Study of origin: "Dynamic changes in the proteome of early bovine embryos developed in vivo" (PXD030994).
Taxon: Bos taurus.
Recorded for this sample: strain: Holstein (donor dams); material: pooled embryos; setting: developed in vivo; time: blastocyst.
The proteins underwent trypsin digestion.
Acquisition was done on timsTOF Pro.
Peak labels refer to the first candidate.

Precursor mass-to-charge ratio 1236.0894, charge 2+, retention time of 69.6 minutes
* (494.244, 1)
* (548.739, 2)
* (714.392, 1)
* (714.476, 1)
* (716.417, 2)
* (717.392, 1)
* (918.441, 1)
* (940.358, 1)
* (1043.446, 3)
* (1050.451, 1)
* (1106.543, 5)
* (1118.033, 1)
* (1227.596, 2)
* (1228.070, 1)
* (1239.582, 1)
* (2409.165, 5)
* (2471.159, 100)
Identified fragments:
y6 714.392
b4 494.244
b8 1043.446
b10 1239.582
p-NH3++ 1227.596
Suggested sequence: VWAHYEEQPVEELM(+15.99)PVLEEK
Estimated confidence: possible